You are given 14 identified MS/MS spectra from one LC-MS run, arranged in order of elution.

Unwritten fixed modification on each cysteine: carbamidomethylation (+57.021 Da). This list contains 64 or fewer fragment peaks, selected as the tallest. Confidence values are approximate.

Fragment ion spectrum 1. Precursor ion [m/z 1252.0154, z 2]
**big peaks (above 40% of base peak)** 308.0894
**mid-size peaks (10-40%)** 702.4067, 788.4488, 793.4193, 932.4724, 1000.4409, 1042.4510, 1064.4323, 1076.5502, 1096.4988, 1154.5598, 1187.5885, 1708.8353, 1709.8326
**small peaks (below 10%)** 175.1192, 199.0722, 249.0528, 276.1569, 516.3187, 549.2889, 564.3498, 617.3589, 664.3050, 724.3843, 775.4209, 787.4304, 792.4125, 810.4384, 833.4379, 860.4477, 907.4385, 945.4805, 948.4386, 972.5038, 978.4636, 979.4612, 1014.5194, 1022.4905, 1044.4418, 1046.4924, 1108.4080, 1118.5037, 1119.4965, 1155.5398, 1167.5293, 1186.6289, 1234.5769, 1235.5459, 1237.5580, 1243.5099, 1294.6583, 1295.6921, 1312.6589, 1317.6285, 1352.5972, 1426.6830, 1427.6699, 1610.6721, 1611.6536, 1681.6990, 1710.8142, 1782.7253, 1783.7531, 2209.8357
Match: SNSESSETAEEDTNDDKDSSVEK - 90%
Fragment ions: y2 276.1569, y5 549.2889, y7 792.4125, y8 907.4385, y10-H2O 1118.5037, y10-NH3 1119.4965, y11 1237.5580, p-NH3++ 1243.5099, y12 1352.5972, y14 1610.6721, y15 1681.6990, b21-H2O 2209.8357

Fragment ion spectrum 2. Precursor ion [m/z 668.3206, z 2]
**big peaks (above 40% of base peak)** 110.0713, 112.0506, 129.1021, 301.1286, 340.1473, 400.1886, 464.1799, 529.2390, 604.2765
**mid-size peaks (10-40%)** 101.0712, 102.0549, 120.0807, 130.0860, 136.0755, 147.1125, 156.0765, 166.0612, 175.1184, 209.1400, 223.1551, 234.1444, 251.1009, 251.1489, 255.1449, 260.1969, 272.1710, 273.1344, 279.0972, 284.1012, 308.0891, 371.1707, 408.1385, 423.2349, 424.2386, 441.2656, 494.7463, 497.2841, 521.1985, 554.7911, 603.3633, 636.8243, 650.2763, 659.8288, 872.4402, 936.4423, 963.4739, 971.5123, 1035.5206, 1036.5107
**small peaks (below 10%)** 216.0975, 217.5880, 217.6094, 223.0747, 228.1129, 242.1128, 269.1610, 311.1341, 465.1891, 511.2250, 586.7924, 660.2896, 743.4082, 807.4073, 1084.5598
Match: YHVEALQNM(ox)SK - 99%
Fragment ions: immonium Q 101.0712, immonium E 102.0549, immonium H 110.0713, y1-H2O 129.1021, y1-NH3 130.0860, immonium Y 136.0755, y1 147.1125, y2 234.1444, a2 273.1344, b2 301.1286, b4-H2O 511.2250, b4 529.2390, y10-CH4SO++ 554.7911, y10++ 586.7924, y7-CH4SO 743.4082, y7 807.4073, y8-CH4SO 872.4402, y8 936.4423, y9-CH4SO 971.5123, y9 1035.5206

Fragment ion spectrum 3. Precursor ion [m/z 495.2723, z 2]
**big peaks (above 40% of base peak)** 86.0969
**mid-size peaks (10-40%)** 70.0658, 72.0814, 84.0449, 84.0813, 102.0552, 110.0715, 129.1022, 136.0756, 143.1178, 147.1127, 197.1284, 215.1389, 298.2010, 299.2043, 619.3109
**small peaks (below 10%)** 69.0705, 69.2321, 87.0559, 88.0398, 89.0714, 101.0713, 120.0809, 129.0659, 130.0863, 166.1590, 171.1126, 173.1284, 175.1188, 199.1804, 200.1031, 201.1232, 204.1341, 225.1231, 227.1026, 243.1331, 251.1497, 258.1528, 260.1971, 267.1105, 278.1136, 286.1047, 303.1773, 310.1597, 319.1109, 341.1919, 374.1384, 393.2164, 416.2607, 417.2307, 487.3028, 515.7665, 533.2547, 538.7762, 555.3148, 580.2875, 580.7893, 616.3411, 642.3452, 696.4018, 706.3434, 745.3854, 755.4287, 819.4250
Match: GIISPEM(ox)VK - 99%
Fragment ions: immonium P 70.0658, immonium V 72.0814, immonium E-H2O 84.0449, immonium K-NH3 84.0813, immonium L/I 86.0969, immonium E 102.0552, y1-H2O 129.1022, y1-NH3 130.0863, a2 143.1178, y1 147.1127, b2 171.1126, y5++ 310.1597, internal PEM(ox) 374.1384, y3 393.2164, y5-CH4SO 555.3148, y5 619.3109, y6-CH4SO 642.3452, y6 706.3434, y7-CH4SO 755.4287, y7 819.4250

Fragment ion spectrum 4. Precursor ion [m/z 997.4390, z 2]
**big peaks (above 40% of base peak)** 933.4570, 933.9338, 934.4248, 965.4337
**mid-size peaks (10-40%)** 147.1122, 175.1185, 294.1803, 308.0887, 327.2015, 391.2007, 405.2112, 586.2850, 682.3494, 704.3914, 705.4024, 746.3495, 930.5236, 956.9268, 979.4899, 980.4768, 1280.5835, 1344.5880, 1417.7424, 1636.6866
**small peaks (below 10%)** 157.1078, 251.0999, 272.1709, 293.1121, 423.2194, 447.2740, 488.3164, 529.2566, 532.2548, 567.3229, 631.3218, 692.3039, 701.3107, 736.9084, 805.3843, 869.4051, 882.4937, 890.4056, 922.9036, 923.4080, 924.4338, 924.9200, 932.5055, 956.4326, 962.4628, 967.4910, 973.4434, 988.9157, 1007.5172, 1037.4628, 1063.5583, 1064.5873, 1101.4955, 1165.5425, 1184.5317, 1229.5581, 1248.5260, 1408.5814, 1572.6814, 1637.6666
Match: RM(ox)VEVDSGM(ox)QQDYEFK - 99%
Fragment ions: y1 147.1122, y2 294.1803, y3-H2O 405.2112, y3 423.2194, b4 532.2548, b5-CH4SO 567.3229, y4 586.2850, b5 631.3218, b6-CH4SO 682.3494, y5 701.3107, b6 746.3495, b8 890.4056, p-CH4SO++ 965.4337, b9-CH4SO 973.4434, p-NH3++ 988.9157, b10-CH4SO 1101.4955, b11-CH4SO 1229.5581, y10 1248.5260, b12-CH4SO 1344.5880, b12 1408.5814, b14-CH4SO 1636.6866

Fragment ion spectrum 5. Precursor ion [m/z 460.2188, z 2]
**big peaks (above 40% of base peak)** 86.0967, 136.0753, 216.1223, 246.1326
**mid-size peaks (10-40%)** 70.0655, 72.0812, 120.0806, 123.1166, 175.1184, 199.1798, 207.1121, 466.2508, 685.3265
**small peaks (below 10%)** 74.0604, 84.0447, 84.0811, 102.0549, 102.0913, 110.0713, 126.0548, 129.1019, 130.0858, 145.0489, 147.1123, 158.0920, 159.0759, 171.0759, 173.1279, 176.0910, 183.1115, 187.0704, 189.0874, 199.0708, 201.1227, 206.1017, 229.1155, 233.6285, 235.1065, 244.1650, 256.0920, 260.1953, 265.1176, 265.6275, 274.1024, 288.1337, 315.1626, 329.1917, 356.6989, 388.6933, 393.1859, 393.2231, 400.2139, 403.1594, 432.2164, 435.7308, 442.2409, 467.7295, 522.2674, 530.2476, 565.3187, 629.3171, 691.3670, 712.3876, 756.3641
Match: YAYEFAR - 99%
Fragment ions: immonium E-H2O 84.0447, immonium E 102.0549, immonium F 120.0806, immonium Y 136.0753, y1-NH3 158.0920, y1 175.1184, a2 207.1121, b2 235.1065, y3 393.2231, y4 522.2674, y5 685.3265, y6 756.3641

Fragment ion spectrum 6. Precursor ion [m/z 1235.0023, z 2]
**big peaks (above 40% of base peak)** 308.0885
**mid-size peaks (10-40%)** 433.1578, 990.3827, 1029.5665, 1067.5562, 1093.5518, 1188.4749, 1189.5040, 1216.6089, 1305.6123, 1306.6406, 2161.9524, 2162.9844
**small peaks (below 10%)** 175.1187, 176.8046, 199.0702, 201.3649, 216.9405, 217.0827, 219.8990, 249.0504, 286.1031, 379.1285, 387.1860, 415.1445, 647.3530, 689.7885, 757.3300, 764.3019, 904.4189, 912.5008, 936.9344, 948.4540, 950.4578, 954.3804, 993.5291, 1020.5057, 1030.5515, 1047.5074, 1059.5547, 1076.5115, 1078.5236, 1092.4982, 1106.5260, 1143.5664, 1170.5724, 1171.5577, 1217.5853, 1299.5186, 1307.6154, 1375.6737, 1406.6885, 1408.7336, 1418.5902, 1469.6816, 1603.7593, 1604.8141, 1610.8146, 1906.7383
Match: DTSEIQTM(ox)ETEPTPEDEDEEK - 90%
Fragment ions: b2-H2O 199.0702, b2 217.0827, b3-H2O 286.1031, y3-H2O 387.1860, b4-H2O 415.1445, b4 433.1578, b7-H2O 757.3300, y6 764.3019, y8 990.3827, y10 1188.4749, y11-H2O 1299.5186, y12 1418.5902, y16-NH3 1906.7383

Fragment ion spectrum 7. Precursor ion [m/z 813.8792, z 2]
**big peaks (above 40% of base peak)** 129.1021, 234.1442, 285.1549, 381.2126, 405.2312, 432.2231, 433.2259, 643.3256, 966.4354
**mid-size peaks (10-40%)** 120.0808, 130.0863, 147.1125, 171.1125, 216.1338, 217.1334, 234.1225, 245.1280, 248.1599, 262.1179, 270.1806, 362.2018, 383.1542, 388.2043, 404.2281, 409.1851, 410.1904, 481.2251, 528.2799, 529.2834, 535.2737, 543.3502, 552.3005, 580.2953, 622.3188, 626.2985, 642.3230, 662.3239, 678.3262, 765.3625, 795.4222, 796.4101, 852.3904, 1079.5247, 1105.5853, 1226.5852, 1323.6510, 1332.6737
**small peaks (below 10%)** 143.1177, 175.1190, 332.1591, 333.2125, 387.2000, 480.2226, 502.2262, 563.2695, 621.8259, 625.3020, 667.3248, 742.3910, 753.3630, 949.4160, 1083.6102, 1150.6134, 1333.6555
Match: ESSPFINSSTSDVEK - 99%
Fragment ions: immonium F 120.0808, y1-H2O 129.1021, y1-NH3 130.0863, y1 147.1125, internal SPF 332.1591, b4-H2O 383.1542, y12++ 662.3239, y6 678.3262, y7 765.3625, y8 852.3904, b9 949.4160, y9 966.4354, y10 1079.5247, y11 1226.5852, y12 1323.6510

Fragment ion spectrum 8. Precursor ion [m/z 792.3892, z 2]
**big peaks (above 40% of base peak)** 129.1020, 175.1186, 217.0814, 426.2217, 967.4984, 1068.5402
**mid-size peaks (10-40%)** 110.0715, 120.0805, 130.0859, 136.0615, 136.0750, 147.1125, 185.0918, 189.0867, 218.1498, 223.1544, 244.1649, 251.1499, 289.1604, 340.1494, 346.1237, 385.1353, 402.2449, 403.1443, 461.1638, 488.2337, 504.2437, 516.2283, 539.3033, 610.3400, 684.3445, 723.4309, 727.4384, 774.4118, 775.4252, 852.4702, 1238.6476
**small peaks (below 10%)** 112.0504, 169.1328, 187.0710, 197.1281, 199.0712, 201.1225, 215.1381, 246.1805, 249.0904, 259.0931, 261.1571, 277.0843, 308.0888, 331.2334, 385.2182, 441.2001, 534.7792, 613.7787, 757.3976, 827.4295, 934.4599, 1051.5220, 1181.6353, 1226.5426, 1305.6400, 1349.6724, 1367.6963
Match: SEEGITDELAIHNR - 99%
Fragment ions: immonium H 110.0715, y1 175.1186, internal EG 187.0710, a2 189.0867, internal IT-H2O 197.1281, b2-H2O 199.0712, internal IT 215.1381, b2 217.0814, internal IH-CO 223.1544, internal IH 251.1499, internal EE 259.0931, y2 289.1604, b3 346.1237, b4-H2O 385.1353, b4 403.1443, y3 426.2217, a5 488.2337, b5 516.2283, y9++ 534.7792, y4 539.3033, y5 610.3400, y12++ 684.3445, y6 723.4309, y7 852.4702, y8 967.4984, y9-NH3 1051.5220, y9 1068.5402, y10 1181.6353, y11 1238.6476, y12-H2O 1349.6724, y12 1367.6963

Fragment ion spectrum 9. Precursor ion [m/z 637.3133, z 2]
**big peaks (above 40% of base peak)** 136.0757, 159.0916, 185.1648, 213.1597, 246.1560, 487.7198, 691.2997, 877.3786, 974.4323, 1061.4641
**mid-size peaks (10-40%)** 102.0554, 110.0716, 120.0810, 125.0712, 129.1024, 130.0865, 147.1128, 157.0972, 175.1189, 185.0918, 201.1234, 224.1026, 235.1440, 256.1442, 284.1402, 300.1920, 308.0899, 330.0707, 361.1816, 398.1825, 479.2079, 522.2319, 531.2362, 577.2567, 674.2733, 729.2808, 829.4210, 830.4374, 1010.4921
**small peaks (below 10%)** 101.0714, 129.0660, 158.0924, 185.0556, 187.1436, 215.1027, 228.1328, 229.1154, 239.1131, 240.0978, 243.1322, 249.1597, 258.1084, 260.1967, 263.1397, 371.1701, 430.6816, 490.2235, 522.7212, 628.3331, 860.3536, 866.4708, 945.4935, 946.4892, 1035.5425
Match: VLSPWNSEDAR - 99%
Fragment ions: immonium E 102.0554, internal SP-CO 157.0972, y1-NH3 158.0924, immonium W 159.0916, y1 175.1189, internal SP 185.0918, a2 185.1648, internal LS 201.1234, b2 213.1597, y2 246.1560, internal PW-CO 256.1442, internal PW 284.1402, b3 300.1920, y3 361.1816, internal SPW 371.1701, internal PWN 398.1825, y7-NH3++ 430.6816, y8-NH3++ 479.2079, y8++ 487.7198, y4 490.2235, y9-H2O++ 522.2319, y9-NH3++ 522.7212, y9++ 531.2362, y5 577.2567, y6-NH3 674.2733, y6 691.2997, internal PWNSED 729.2808, y7-NH3 860.3536, y7 877.3786, y8 974.4323, y9 1061.4641

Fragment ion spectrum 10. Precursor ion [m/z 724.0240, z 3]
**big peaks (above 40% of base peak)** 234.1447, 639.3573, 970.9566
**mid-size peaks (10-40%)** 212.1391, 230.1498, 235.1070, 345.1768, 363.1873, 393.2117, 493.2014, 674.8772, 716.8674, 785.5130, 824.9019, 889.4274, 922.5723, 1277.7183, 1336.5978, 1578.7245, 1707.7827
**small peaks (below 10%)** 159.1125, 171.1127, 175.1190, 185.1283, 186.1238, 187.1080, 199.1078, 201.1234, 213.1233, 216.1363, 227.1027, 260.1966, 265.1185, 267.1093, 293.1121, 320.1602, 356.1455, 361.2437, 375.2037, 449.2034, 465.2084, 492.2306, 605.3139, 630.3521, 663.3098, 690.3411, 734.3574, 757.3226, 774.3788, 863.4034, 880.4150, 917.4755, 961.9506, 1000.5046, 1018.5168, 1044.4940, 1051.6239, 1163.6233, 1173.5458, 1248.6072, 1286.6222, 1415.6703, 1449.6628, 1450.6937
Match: TKYETDAIQRTEELEESK - 99%
Fragment ions: internal AI 185.1283, b2-H2O 212.1391, b2-NH3 213.1233, y2-H2O 216.1363, b2 230.1498, y2 234.1447, internal YE-CO 265.1185, internal YE 293.1121, y3-H2O 345.1768, y3 363.1873, b3-H2O 375.2037, b3 393.2117, y4 492.2306, y5 605.3139, y17+++ 690.3411, y12++ 716.8674, y6 734.3574, y13++ 774.3788, y14++ 824.9019, y7 863.4034, y15-H2O++ 880.4150, y15++ 889.4274, y16-H2O++ 961.9506, y16++ 970.9566, y10 1248.6072

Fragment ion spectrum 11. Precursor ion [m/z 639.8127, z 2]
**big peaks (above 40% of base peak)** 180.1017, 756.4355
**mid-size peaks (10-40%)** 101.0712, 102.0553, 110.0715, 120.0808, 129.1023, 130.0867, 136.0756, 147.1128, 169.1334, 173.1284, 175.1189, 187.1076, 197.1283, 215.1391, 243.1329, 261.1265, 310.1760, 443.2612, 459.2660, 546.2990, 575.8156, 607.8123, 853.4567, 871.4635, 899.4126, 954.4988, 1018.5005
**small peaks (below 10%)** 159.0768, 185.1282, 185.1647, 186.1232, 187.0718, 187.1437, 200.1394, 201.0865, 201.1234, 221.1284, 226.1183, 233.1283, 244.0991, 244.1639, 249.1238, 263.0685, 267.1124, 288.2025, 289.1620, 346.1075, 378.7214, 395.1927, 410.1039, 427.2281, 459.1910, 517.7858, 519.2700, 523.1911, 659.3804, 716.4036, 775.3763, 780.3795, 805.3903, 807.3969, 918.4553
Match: LM(ox)M(ox)DPLSGLNR - 99%
Fragment ions: y1 175.1189, b2-CH4SO 197.1283, a2 233.1283, b2 261.1265, y2 289.1620, y7++ 378.7214, internal M(ox)M(ox)D 410.1039, y8-H2O++ 427.2281, b4-CH4SO 459.1910, y4 459.2660, b4 523.1911, y5 546.2990, p-CH4SO++ 607.8123, y6 659.3804, y7 756.4355, y8-H2O 853.4567, y8 871.4635, y9-CH4SO 954.4988, y9 1018.5005

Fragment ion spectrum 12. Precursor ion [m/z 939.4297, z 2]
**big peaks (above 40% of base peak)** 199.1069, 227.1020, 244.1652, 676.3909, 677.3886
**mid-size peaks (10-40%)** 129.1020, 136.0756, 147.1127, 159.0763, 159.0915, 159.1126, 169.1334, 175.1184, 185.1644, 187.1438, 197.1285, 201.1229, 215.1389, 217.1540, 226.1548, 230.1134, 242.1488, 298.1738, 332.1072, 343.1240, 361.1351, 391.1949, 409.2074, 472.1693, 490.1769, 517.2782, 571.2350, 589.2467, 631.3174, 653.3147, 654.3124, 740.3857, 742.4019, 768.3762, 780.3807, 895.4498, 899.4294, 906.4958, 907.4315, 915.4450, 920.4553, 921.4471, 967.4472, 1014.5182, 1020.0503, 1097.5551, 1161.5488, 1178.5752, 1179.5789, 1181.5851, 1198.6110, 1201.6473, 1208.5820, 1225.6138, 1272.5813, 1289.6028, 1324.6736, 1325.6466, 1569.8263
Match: SASDEVQM(ox)VFHNSWPK - 99%
Fragment ions: y1-H2O 129.1020, y1 147.1127, b2 159.0763, immonium W 159.0915, y2-H2O 226.1548, y2 244.1652, internal SDE 332.1072, b4-H2O 343.1240, b4 361.1351, b5-H2O 472.1693, b5 490.1769, y4 517.2782, b6-H2O 571.2350, b6 589.2467, y5 631.3174, y6 768.3762, p-CH4SO++ 907.4315, y7 915.4450, y8 1014.5182, y9-CH4SO 1097.5551, y9 1161.5488, y10-CH4SO 1225.6138, y10-NH3 1272.5813, y10 1289.6028, y11-CH4SO 1324.6736

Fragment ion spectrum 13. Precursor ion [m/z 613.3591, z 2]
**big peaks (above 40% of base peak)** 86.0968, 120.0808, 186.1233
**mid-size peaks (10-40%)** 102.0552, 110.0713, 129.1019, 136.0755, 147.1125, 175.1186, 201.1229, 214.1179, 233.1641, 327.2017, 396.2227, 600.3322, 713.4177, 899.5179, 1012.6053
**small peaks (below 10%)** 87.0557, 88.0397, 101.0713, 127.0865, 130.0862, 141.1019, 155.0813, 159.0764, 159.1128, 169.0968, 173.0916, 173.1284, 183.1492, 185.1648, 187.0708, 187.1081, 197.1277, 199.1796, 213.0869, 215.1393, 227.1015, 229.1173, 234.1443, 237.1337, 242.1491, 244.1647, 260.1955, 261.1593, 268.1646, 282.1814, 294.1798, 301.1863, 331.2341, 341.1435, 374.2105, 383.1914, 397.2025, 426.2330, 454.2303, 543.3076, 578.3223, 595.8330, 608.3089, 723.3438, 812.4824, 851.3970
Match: NVLSVLGPDALK - 99%
Fragment ions: immonium L/I 86.0968, a1 87.0557, immonium D 88.0397, internal GP-CO 127.0865, y1-H2O 129.1019, y1-NH3 130.0862, y1 147.1125, internal GP 155.0813, internal DA-CO 159.0764, internal SV-CO 159.1128, internal SV-H2O 169.0968, internal LS-CO 173.1284, a2 186.1233, internal DA 187.0708, internal SV 187.1081, internal LS 201.1229, internal PD 213.0869, b2 214.1179, y2 260.1955, internal LGP 268.1646, b3 327.2017, y3 331.2341, internal GPDA 341.1435, internal LGPD 383.1914, b4-H2O 396.2227, b4-NH3 397.2025, y5 543.3076, y6 600.3322, y7 713.4177, y8 812.4824, y9 899.5179, y10 1012.6053

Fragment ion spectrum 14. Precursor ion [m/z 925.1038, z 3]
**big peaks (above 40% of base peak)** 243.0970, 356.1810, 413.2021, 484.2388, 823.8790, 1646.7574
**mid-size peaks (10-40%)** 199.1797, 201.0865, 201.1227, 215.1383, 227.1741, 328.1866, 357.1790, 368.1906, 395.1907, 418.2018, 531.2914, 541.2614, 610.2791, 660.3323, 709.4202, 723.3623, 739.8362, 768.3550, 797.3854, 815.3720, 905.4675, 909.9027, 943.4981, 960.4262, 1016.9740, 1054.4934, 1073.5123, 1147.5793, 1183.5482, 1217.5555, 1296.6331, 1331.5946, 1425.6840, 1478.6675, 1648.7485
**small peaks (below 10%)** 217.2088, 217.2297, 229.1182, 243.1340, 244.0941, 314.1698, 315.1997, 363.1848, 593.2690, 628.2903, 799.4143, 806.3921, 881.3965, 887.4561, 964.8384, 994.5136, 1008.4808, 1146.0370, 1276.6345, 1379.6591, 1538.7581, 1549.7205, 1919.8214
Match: (ac)-AELGAGSLLTGDPAFNYQEHELNER - 99%
Fragment ions: internal LL-CO 199.1797, internal SL 201.1227, internal LT 215.1383, internal LL 227.1741, b2 243.0970, internal EL 243.1340, internal NE 244.0941, a3 328.1866, b3 356.1810, internal ELN 357.1790, b4-H2O 395.1907, b4 413.2021, y3 418.2018, b5 484.2388, y4 531.2914, b6 541.2614, internal PAFNY 593.2690, b7-H2O 610.2791, b7 628.2903, y5 660.3323, b8-H2O 723.3623, y11++ 739.8362, y6 797.3854, y13-NH3++ 815.3720, y13++ 823.8790, y14++ 881.3965, y15++ 909.9027, y16++ 960.4262, b11-H2O 994.5136, y17++ 1016.9740, y8 1054.4934, y18++ 1073.5123, y9 1217.5555, y10 1331.5946, y11 1478.6675, b16-H2O 1538.7581, y12 1549.7205, y13 1646.7574, y16 1919.8214

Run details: Sample from Danio rerio. Proteomics of whole brain homogenates from zebrafish larvae carrying the gabra1 sa43718 nonsense allele compared with wildtype siblings. Pools of nine brains per genotype with two biological replicates were analysed to find proteins with abnormal expression after loss of gabra1 function. Experimental condition: material: whole brain homogenate. Digestion of the proteins employed trypsin. Instrument: Q Exactive.